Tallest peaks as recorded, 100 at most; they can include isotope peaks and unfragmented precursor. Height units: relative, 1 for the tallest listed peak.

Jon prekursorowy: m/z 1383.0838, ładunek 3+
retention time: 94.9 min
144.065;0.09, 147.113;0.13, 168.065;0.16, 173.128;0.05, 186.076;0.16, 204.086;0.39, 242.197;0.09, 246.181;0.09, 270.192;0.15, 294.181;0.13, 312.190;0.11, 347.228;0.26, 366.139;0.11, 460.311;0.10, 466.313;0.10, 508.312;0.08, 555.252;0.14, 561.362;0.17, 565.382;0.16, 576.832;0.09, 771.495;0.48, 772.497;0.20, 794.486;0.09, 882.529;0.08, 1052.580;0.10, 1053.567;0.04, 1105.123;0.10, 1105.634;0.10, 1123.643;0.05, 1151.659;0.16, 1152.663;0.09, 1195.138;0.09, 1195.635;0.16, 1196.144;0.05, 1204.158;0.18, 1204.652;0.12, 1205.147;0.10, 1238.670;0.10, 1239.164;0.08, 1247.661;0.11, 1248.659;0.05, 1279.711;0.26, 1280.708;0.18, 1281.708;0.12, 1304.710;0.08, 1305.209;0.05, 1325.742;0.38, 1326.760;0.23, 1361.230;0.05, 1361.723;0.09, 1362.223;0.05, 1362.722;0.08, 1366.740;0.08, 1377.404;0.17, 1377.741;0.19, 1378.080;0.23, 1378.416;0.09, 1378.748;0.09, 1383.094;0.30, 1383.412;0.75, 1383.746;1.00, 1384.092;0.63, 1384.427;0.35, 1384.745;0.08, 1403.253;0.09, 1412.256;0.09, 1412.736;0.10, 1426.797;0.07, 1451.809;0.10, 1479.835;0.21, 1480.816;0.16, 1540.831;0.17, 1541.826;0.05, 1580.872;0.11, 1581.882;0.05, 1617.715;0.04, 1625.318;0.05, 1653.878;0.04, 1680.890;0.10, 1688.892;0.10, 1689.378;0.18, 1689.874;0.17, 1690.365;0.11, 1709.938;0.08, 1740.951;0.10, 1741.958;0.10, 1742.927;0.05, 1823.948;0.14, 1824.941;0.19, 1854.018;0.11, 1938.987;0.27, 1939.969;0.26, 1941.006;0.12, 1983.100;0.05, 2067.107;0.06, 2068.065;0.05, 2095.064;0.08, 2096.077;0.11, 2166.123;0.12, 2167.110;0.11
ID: RIPVVTQGSNVQSLTQDDGVAKLSINTPNSQQPLTITVK
How sure: firm
Mods: none | Molecular formula: C178H304N52O61 | Mass error: +0.3 ppm | Explained intensity: 55% | Bonds covered: 26 of 38 | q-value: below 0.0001 | From protein: Complement C3 (C3, A0A9L0RG95) | Residues: 459-497 | Organism: Equus caballus | Observed mass: 4146.230 Da
Assigned peaks:
* 771.495 = y7
* 1325.742 = y12
* 1938.987 = b18
* 1279.711 = b12
* 347.228 = y3
* 1378.080 = parent-NH3^3+ 2nd isotope
* 1479.835 = b14
* 772.497 = y7 isotope
* 1377.741 = parent-NH3^3+ isotope
* 1824.941 = b17 isotope
* 1204.158 = b23^2+
* 1280.708 = b12 isotope
* 1540.831 = y14
* 1377.404 = parent-NH3^3+
* 561.362 = y5
* 1195.635 = b23-NH3^2+
* 1151.659 = b11
* 565.382 = b5
* 270.192 = b2
* 1823.948 = b17
* 555.252 = PNSQQ internal
* 147.113 = y1
* 294.181 = PLT-H2O internal
* 1204.652 = b23^2+ isotope
* 1281.708 = b12 2nd isotope
* 2166.123 = b21
* 312.190 = PLT internal
* 1580.872 = b15
* 2167.110 = b21 isotope
* 1854.018 = y17
* 2096.077 = b20 isotope
* 1247.661 = b24^2+
* 466.313 = b4
* 1740.951 = y16
* 1052.580 = b10
* 460.311 = y4
* 1741.958 = y16 isotope
* 1105.123 = y21^2+
* 1688.892 = b32^2+
* 1105.634 = y21^2+ isotope
* 1238.670 = b24-H2O^2+
* 1205.147 = b23^2+ 2nd isotope
* 242.197 = a2
* 1361.723 = b26^2+ isotope
* 794.486 = b7
* 1195.138 = b23-H2O^2+
* 1378.416 = parent-NH3^3+ 3rd isotope
* 1403.253 = b27-NH3^2+
* 246.181 = y2
* 1152.663 = b11 isotope
* 1239.164 = b24-H2O^2+ isotope
* 882.529 = y8-NH3
* 1362.722 = b26^2+ 3rd isotope
* 1366.740 = b13
* 2095.064 = b20
* 1426.797 = y13
* 1541.826 = y14 isotope
* 1581.882 = b15 isotope
* 1362.223 = b26^2+ 2nd isotope
* 1196.144 = b23-NH3^2+ isotope
* 1361.230 = b26^2+

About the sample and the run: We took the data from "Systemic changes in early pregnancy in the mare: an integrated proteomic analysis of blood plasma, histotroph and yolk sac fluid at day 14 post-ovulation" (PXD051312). Species of origin: Equus caballus. The sample was digested using trypsin. Note that fragmentation was by HCD.